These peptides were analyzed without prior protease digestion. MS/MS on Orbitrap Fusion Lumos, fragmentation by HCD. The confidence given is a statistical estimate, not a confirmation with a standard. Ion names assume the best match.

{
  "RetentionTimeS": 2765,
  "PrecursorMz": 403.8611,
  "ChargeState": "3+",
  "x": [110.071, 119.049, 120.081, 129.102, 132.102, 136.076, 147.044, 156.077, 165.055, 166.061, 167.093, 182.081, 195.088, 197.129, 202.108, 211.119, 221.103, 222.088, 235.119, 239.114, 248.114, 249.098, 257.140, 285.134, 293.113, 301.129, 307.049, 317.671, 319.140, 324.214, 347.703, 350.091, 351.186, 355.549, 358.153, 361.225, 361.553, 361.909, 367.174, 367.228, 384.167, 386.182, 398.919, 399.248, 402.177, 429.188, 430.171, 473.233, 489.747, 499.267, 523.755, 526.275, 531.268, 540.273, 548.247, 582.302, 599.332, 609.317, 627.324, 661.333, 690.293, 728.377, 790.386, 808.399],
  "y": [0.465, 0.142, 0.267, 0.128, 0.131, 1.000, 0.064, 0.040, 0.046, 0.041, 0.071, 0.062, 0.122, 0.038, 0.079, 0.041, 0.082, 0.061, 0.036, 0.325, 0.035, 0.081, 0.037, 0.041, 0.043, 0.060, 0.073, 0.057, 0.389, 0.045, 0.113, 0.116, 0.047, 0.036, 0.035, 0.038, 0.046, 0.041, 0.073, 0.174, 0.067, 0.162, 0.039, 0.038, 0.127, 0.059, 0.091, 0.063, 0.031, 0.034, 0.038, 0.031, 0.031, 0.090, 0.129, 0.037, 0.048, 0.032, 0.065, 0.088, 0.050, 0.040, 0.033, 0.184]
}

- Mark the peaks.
  y(1) +Y (182.081), y(2) +H (319.140), y(4) +TQ (548.247), y(5) +L (661.333), y(6) +F (808.399), y(7) 2+ +H (473.233), y(8) 2+ +T (523.755), b(3) +YTH (402.177), y(2)-H2O (301.129), y(3)-H2O (429.188), y(3)-NH3 (430.171), y(6)-H2O (790.386), b(3)-H2O (384.167), TH-CO internal (211.119), TH-H2O internal (221.103), TH internal (239.114), HF-CO internal (257.140), HF internal (285.134), TQH internal (367.174), THF internal (386.182), THFL internal (499.267), imm H (110.071), imm F (120.081), imm Y (136.076)

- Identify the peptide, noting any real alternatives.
  YTHFLTQHY (confidence 0.99)